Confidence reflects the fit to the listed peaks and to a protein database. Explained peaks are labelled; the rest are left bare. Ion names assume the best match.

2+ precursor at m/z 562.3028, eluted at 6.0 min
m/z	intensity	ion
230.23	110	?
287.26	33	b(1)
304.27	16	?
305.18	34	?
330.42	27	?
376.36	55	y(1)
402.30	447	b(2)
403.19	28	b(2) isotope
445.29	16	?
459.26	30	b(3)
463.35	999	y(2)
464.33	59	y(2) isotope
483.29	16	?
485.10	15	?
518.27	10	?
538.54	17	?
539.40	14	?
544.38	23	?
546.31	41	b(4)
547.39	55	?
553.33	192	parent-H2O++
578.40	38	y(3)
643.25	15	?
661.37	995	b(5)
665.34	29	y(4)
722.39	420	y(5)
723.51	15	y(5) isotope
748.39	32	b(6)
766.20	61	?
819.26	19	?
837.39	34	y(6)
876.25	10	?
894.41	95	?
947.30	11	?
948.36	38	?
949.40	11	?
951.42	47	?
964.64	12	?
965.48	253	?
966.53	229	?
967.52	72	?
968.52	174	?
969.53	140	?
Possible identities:
1) [TMT6plex]-GDGSDSK[TMT6plex] (prob. 99%)
Monoisotopic mass: 1122.5923 Da; Error: -1.1 ppm; Intensity explained: 69%; Cleavages seen: 6 of 6; Protein: La-related protein 1 (Larp1, Q6ZQ58); Species: Mus musculus; Residues whose order the peaks leave open: none

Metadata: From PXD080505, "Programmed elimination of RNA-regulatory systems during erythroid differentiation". Species listed for the study: Homo sapiens and Mus musculus. The study asks how the CTLH (GID) ubiquitin ligase complex, directed by YPEL5, eliminates RNA-regulatory proteins during late erythropoiesis. These runs are the 12 basic reversed-phase fractions of one TMT-multiplexed proteomics experiment on sorted blood reticulocytes, apparently comparing mice deficient in UBE2H or MAEA (CTLH pathway components) with controls. Sample conditions: material: sorted blood reticulocytes; method: TMT multiplexed, SPS-MS3 with FAIMS; fraction: BPRP fraction 06. Protein digestion was performed with trypsin. Note that fragmentation was by CID. Fragments were measured at unit resolution, so match them within 0.5 m/z.